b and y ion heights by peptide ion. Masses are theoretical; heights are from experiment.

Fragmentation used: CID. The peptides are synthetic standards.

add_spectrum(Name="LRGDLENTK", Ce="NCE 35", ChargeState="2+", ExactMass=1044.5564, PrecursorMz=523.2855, peaks=[(147.113,1,"y1"),(246.127,2,"y4^2"),(248.160,11,"y2"),(270.192,8,"b2"),(278.166,7,"b5^2"),(327.214,6,"b3"),(342.687,5,"b6^2"),(360.182,13,"y6^2"),(362.203,18,"y3"),(388.693,3,"y7^2"),(399.709,7,"b7^2"),(442.241,77,"b4"),(450.233,29,"b8^2"),(466.743,11,"y8^2"),(491.246,100,"y4"),(555.325,36,"b5"),(604.330,26,"y5"),(684.367,38,"b6"),(719.357,6,"y6"),(776.378,11,"y7"),(798.410,25,"b7"),(899.458,33,"b8"),(932.480,1,"y8")])

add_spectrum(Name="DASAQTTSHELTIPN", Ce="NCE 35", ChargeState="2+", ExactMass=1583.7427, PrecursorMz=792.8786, peaks=[(230.114,15,"y2"),(274.103,1,"b3"),(343.198,5,"y3"),(345.140,1,"b4"),(412.219,1,"y7^2"),(444.245,2,"y4"),(450.196,1,"b9^2"),(473.199,1,"b5"),(506.259,1,"y9^2"),(557.329,1,"y5"),(571.260,1,"b11^2"),(574.247,1,"b6"),(620.812,2,"y11^2"),(621.784,3,"b12^2"),(656.331,2,"y12^2"),(675.294,1,"b7"),(678.326,8,"b13^2"),(686.372,3,"y6"),(699.847,4,"y13^2"),(726.852,40,"b14^2"),(735.365,23,"y14^2"),(762.326,3,"b8"),(823.431,1,"y7"),(899.385,1,"b9"),(910.463,1,"y8"),(1011.511,1,"y9"),(1028.428,1,"b10"),(1112.558,2,"y10"),(1141.512,6,"b11"),(1240.617,1,"y11"),(1242.560,7,"b12"),(1311.654,1,"y12"),(1355.644,100,"b13"),(1398.686,1,"y13"),(1452.697,1,"b14")])

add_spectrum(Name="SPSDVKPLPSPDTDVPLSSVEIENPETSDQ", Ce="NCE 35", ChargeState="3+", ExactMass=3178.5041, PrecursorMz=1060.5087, peaks=[(349.135,1,"y3"),(356.187,1,"b7^2"),(387.151,1,"b4"),(412.729,1,"b8^2"),(450.183,4,"y4"),(461.256,1,"b9^2"),(486.219,8,"b5"),(553.298,4,"b11^2"),(579.226,2,"y5"),(614.314,19,"b6"),(661.335,2,"b13^2"),(676.278,28,"y6"),(711.367,4,"b7"),(718.849,7,"b14^2"),(768.383,39,"b15^2"),(790.321,48,"y7"),(824.451,25,"b8"),(873.451,19,"b17^2"),(916.967,9,"b18^2"),(919.364,37,"y8"),(921.504,14,"b9"),(960.483,14,"b19^2"),(1008.536,15,"b10"),(1010.018,27,"b20^2"),(1032.448,44,"y9"),(1074.539,14,"b21^2"),(1105.589,1,"b11"),(1131.081,58,"b22^2"),(1161.491,23,"y10"),(1195.602,100,"b23^2"),(1220.616,4,"b12"),(1252.624,48,"b24^2"),(1260.559,8,"y11"),(1301.150,2,"b25^2"),(1321.663,2,"b13"),(1347.591,12,"y12"),(1347.653,12,"y25^2"),(1365.671,12,"b26^2"),(1397.188,5,"y26^2"),(1416.195,13,"b27^2"),(1434.623,7,"y13"),(1436.690,3,"b14"),(1454.701,2,"y27^2"),(1459.711,11,"b28^2"),(1498.217,1,"y28^2"),(1535.759,6,"b15"),(1547.707,1,"y14"),(1632.812,4,"b16"),(1644.760,27,"y15"),(1743.828,1,"y16"),(1745.896,1,"b17"),(1832.928,1,"b18"),(1919.960,1,"b19"),(1959.903,1,"y18")])

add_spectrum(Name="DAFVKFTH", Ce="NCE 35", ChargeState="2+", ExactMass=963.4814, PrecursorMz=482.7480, peaks=[(156.077,13,"y1"),(187.071,7,"b2"),(257.124,5,"y2"),(266.648,1,"y4^2"),(281.155,1,"b5^2"),(316.182,4,"y5^2"),(334.140,33,"b3"),(354.689,1,"b6^2"),(389.716,100,"y6^2"),(404.193,17,"y3"),(405.213,8,"b7^2"),(425.235,53,"y7^2"),(433.208,10,"b4"),(532.288,53,"y4"),(561.303,1,"b5"),(631.356,52,"y5"),(708.372,4,"b6"),(778.425,18,"y6"),(809.419,19,"b7"),(849.462,1,"y7")])

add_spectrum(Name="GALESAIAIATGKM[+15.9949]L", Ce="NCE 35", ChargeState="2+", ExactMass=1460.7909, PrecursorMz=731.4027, peaks=[(242.150,1,"b3"),(279.137,29,"y2"),(371.193,4,"b4"),(375.215,1,"y7^2"),(407.232,9,"y3"),(458.225,2,"b5"),(464.254,30,"y4"),(467.276,1,"y9^2"),(529.262,10,"b6"),(546.310,1,"y11^2"),(565.301,50,"y5"),(592.338,12,"b13^2"),(610.831,4,"y12^2"),(636.339,78,"y6"),(642.346,28,"b7"),(665.855,100,"b14^2"),(667.373,12,"y13^2"),(702.892,14,"y14^2"),(713.383,65,"b8"),(749.423,30,"y7"),(820.460,40,"y8"),(826.467,66,"b9"),(897.504,49,"b10"),(933.544,19,"y9"),(998.552,36,"b11"),(1004.581,6,"y10"),(1055.573,16,"b12"),(1091.613,11,"y11"),(1183.668,75,"b13"),(1220.656,3,"y12"),(1330.703,6,"b14"),(1333.740,1,"y13")])

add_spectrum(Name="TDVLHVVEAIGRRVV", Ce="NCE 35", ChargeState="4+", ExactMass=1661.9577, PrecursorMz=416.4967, peaks=[(177.124,1,"y4^3"),(187.132,1,"y3^2"),(196.131,1,"y5^3"),(217.082,8,"b2"),(217.155,8,"y2"),(233.826,1,"y6^3"),(265.182,1,"y4^2"),(283.650,3,"b5^2"),(293.693,1,"y5^2"),(316.150,2,"b3"),(333.184,1,"b6^2"),(333.542,1,"y9^3"),(350.235,2,"y6^2"),(366.565,2,"y10^3"),(373.256,1,"y3"),(382.719,1,"b7^2"),(385.753,3,"y7^2"),(412.251,1,"y11^3"),(429.234,1,"b4"),(447.240,1,"b8^2"),(449.945,30,"y12^3"),(450.275,30,"y8^2"),(482.759,1,"b9^2"),(482.944,100,"b13^3"),(482.968,100,"y13^3"),(499.809,14,"y9^2"),(521.311,61,"y14^3"),(539.301,1,"b10^2"),(549.343,12,"y10^2"),(566.293,2,"b5"),(586.378,1,"y5"),(617.873,6,"y11^2"),(665.362,1,"b6"),(674.415,2,"y12^2"),(699.462,1,"y6")])

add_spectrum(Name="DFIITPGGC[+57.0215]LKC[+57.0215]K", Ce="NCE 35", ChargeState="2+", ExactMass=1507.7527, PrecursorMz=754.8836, peaks=[(263.103,15,"b2"),(307.143,3,"y2"),(376.187,25,"b3"),(383.191,1,"y6^2"),(411.702,1,"y7^2"),(435.238,2,"y3"),(460.228,8,"y8^2"),(489.271,10,"b4"),(510.752,7,"y9^2"),(548.323,1,"y4"),(567.294,11,"y10^2"),(590.318,12,"b5"),(623.836,11,"y11^2"),(687.371,1,"b6"),(697.370,15,"y12^2"),(708.353,1,"y5"),(765.375,2,"y6"),(801.414,1,"b8"),(822.396,6,"y7"),(919.449,100,"y8"),(961.445,1,"b9"),(1020.497,51,"y9"),(1074.529,2,"b10"),(1133.581,21,"y10"),(1202.624,1,"b11"),(1246.665,1,"y11"),(1362.654,2,"b12"),(1393.733,1,"y12")])

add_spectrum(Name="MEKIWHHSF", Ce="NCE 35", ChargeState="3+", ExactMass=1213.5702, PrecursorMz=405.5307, peaks=[(166.086,100,"y1"),(195.096,1,"b3^2"),(253.118,14,"y2"),(261.090,7,"b2"),(264.122,2,"y4^2"),(344.678,8,"b5^2"),(357.161,13,"y5^2"),(413.207,2,"b6^2"),(481.737,18,"b7^2"),(502.269,7,"b4"),(525.253,47,"b8^2"),(527.236,6,"y4"),(542.272,81,"y8^2"),(688.349,1,"b5"),(713.315,4,"y5"),(825.408,1,"b6"),(826.399,3,"y6")])

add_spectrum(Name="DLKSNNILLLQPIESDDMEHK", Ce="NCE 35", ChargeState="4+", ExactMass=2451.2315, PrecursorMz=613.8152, peaks=[(207.111,1,"y3^2"),(220.432,1,"y5^3"),(229.118,2,"b2"),(272.631,1,"y4^2"),(284.172,1,"y2"),(330.145,1,"y5^2"),(336.669,5,"b6^2"),(357.213,2,"b3"),(368.494,1,"y9^3"),(387.658,1,"y6^2"),(393.211,17,"b7^2"),(413.214,1,"y3"),(431.174,1,"y7^2"),(443.531,1,"y11^3"),(444.245,1,"b4"),(449.753,16,"b8^2"),(481.226,2,"y12^3"),(495.695,1,"y8^2"),(506.295,12,"b9^2"),(518.920,3,"y13^3"),(544.255,1,"y4"),(552.237,3,"y9^2"),(556.615,22,"y14^3"),(558.288,3,"b5"),(562.837,8,"b10^2"),(594.310,4,"y15^3"),(600.764,13,"y10^2"),(626.867,1,"b11^2"),(632.324,2,"y16^3"),(659.282,1,"y5"),(664.793,14,"y11^2"),(670.338,2,"y17^3"),(672.331,29,"b6"),(675.393,2,"b12^2"),(699.349,1,"y18^3"),(721.335,34,"y12^2"),(731.935,2,"b13^2"),(742.047,5,"y19^3"),(769.383,2,"b20^3"),(774.309,2,"y6"),(777.877,56,"y13^2"),(779.742,4,"y20^3"),(785.415,13,"b7"),(796.456,1,"b14^2"),(834.419,100,"y14^2"),(839.972,1,"b15^2"),(890.961,1,"y15^2"),(897.486,1,"b16^2"),(898.499,6,"b8"),(954.999,1,"b17^2"),(990.383,1,"y8"),(1005.004,1,"y17^2"),(1011.583,2,"b9"),(1020.520,1,"b18^2"),(1048.520,1,"y18^2"),(1112.568,1,"y19^2"),(1124.667,1,"b10"),(1200.520,1,"y10")])

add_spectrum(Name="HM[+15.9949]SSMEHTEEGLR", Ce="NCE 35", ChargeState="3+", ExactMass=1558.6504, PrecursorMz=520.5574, peaks=[(173.116,2,"y3^2"),(175.119,7,"y1"),(230.086,1,"b4^2"),(285.102,15,"b2"),(288.203,1,"y2"),(302.158,1,"y5^2"),(345.224,15,"y3"),(352.682,3,"y6^2"),(360.128,1,"b6^2"),(372.134,10,"b3"),(421.212,28,"y7^2"),(428.657,58,"b7^2"),(459.166,7,"b4"),(474.267,24,"y4"),(479.181,35,"b8^2"),(485.733,5,"y8^2"),(543.703,9,"b9^2"),(551.253,2,"y9^2"),(590.206,6,"b5"),(594.769,9,"y10^2"),(603.310,38,"y5"),(608.224,9,"b10^2"),(636.735,9,"b11^2"),(638.285,49,"y11^2"),(693.277,14,"b12^2"),(704.357,66,"y6"),(711.803,100,"y12^2"),(719.249,36,"b6"),(841.416,10,"y7"),(856.308,3,"b7"),(970.459,1,"y8"),(1086.398,1,"b9"),(1101.499,1,"y9"),(1188.531,1,"y10")])